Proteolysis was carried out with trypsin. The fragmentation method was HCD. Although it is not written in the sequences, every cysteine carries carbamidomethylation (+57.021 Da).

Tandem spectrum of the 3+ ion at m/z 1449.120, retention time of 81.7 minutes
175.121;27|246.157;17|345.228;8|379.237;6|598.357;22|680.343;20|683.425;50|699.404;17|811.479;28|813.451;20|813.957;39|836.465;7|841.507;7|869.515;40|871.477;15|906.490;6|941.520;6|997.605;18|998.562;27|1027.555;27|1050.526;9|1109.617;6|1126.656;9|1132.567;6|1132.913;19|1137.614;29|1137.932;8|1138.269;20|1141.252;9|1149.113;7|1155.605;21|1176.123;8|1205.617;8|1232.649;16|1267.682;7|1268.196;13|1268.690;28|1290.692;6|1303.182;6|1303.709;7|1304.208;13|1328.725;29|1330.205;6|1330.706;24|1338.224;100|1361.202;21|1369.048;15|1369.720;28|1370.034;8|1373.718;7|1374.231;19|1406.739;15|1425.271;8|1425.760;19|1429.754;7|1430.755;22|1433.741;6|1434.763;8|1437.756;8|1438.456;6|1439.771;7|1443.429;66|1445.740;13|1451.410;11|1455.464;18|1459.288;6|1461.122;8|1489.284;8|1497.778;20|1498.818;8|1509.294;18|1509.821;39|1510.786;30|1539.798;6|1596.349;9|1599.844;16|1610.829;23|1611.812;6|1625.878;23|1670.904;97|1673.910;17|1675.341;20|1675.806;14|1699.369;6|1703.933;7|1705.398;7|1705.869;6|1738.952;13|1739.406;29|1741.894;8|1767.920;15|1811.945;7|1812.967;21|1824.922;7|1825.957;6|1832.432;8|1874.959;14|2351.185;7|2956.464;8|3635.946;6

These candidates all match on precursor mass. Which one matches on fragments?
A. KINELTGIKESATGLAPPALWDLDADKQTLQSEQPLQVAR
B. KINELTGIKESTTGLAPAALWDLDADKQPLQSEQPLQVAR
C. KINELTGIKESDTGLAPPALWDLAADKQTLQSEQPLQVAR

Option C, KINELTGIKESDTGLAPPALWDLAADKQTLQSEQPLQVAR.

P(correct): 99%
Peak labels:
  175.121 y1
  246.157 y2
  345.228 y3
  683.425 y6
  811.479 y7
  1027.555 y9
  1155.605 y10
  1268.690 y11
  1369.720 y12
  1497.778 y13
  1625.878 y14
  813.451 y14(2+)
  1811.945 y16
  906.490 y16(2+)
  998.562 y18(2+)
  1149.113 y20(2+)
  1205.617 y21(2+)
  1338.224 y24(2+)
  1373.718 y25(2+)
  1509.294 y28(2+)
  1330.706 y37(3+)
  598.357 b5
  699.404 b6
  869.515 b8
  997.605 b9
  1126.656 b10
  1328.725 b12
  1429.754 b13
  1599.844 b15
  1670.904 b16
  1767.920 b17
  1267.682 b24(2+)
  1303.182 b25(2+)
  1137.614 y10-H2O
  1232.649 y22-NH3(2+)
  1109.617 b10-NH3
  1443.429 prec-NH3(3+)
  379.237 int LAPP
  680.343 int PPALWD
  813.957 y14(2+) isotope
  1374.231 y25(2+) isotope